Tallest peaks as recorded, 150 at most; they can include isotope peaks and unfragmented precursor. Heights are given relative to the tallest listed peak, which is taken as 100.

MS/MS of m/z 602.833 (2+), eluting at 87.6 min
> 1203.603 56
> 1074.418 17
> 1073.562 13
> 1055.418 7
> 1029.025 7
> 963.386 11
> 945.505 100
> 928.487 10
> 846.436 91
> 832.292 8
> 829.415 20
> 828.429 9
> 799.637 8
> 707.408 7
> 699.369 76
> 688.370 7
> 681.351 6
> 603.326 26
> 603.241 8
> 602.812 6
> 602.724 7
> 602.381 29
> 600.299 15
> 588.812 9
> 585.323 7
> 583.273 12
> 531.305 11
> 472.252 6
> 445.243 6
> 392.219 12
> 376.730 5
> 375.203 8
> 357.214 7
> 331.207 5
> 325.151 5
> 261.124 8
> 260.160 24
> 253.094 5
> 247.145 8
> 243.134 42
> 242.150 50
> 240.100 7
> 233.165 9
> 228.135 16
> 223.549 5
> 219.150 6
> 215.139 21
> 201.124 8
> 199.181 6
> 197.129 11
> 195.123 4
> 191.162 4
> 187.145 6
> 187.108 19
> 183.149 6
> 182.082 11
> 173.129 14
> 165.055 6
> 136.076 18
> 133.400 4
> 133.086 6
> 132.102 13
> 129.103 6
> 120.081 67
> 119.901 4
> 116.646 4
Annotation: 132.102 -> y1, 260.160 -> y2, 357.214 -> b3, 600.299 -> b5, 699.369 -> b6, 846.436 -> b7, 945.505 -> b8, 1073.562 -> b9, 242.150 -> y2-H2O, 243.134 -> y2-NH3, 583.273 -> b5-NH3, 681.351 -> b6-H2O, 828.429 -> b7-H2O, 829.415 -> b7-NH3, 928.487 -> b8-NH3, 219.150 -> internal-VF-CO, 228.135 -> internal-VQ, 247.145 -> internal-VF, 375.203 -> internal-FVQ, 120.081 -> imm(F)
What it could be:
1) KEVENVFVQL: very strong
Modifications: none | Formula: C55H89N13O17 | Calculated monoisotopic mass: 1203.6499 Da | Intensity explained: 56% | Bonds covered: 6 of 9 | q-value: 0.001 | Protein match: Inositol 1,4,5-triphosphate receptor associated 1 (IRAG1, Q9Y6F6) | Precursor neutral mass: 1203.651 Da

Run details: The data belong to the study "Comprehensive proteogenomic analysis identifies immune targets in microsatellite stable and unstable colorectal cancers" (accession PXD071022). The sample was prepared from Homo sapiens. The sample: material: primary tumor tissue (colon); clinical group: colorectal adenocarcinoma; extract: HLA class I peptides (W6/32 immunoprecipitation). Sample preparation did not include digestion with a protease. The spectra were recorded on Orbitrap Ascend.